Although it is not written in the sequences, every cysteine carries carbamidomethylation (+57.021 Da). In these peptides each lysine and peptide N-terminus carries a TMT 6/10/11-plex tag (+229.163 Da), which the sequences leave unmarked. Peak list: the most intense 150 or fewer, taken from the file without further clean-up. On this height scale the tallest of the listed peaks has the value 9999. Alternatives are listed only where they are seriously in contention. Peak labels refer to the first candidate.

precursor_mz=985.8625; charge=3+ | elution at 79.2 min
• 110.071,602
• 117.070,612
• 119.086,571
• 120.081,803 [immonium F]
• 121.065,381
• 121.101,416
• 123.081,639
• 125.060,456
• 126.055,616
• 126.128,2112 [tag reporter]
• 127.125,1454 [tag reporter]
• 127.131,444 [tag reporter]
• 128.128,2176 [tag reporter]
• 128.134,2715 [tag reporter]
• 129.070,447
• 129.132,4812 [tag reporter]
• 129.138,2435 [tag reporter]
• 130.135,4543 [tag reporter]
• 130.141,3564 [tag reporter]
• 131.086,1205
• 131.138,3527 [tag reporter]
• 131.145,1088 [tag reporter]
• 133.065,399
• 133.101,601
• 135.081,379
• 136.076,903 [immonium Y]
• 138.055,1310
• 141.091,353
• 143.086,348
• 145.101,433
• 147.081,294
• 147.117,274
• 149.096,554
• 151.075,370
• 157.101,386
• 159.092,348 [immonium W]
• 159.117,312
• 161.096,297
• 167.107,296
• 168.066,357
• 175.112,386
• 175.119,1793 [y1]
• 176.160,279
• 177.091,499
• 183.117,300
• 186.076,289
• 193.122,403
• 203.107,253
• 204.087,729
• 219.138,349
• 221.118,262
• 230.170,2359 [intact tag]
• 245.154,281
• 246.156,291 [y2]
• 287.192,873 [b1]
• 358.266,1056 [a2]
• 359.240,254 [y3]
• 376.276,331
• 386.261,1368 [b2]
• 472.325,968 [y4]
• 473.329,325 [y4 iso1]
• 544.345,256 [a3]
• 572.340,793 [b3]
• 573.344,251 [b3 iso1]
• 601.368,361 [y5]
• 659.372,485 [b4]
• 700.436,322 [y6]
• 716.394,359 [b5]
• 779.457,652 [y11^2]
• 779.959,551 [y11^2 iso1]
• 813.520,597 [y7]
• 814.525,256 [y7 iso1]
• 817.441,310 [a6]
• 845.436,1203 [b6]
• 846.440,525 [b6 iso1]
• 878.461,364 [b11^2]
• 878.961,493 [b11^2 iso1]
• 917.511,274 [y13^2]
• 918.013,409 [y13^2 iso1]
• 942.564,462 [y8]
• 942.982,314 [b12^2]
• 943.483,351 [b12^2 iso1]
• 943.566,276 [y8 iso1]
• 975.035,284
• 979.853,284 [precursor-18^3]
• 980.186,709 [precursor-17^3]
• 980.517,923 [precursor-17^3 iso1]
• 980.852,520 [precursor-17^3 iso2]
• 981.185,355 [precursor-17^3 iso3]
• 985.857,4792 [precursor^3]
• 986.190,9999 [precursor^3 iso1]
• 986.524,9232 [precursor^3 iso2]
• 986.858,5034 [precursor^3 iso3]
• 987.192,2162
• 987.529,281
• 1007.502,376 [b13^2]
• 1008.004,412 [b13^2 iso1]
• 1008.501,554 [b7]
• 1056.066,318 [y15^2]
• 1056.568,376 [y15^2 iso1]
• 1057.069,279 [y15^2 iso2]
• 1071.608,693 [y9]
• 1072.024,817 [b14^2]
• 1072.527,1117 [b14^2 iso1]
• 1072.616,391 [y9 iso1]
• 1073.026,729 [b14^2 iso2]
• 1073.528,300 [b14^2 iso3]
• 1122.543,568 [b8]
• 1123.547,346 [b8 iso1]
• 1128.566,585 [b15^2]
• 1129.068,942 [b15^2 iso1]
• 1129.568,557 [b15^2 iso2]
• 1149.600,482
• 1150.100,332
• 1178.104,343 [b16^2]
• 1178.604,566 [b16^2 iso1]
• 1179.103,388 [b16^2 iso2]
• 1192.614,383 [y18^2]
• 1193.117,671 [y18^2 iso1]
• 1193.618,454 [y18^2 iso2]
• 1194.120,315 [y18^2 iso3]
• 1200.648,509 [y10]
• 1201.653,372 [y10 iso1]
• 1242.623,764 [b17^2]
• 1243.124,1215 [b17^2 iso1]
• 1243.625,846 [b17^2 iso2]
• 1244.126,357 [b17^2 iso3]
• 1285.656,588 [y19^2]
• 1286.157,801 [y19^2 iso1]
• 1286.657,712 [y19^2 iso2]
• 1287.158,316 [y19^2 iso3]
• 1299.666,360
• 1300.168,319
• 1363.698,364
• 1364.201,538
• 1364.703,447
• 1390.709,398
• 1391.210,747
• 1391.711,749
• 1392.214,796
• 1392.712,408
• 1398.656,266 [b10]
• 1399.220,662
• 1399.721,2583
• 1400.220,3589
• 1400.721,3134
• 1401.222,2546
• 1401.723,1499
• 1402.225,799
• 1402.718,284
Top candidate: GVWSGEYNFEKEEELVELLAR
Probability correct: 0.99
Also possible: -
Mods: only the fixed ones | Theoretical neutral mass: 2954.5431 Da | Share of listed intensity explained: 71% | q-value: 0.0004 | From protein: Unconventional myosin-VIIb (Myo7b, Q99MZ6) | Protein positions: 1310-1330 | Species: Mus musculus | Observed mass: 2954.566 Da | Order taken from the database: F9-E10

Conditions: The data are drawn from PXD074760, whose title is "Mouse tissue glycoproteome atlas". Origin (species): Mus musculus. Recorded for this sample: strain: C57BL/6N; material: small intestine; extract: glycopeptide enriched (ZIC-HILIC); sex: 5 male and 5 female mice plus pooled reference in one TMT set. Proteins were proteolysed with trypsin. Data were collected with HCD fragmentation on Orbitrap Exploris 240.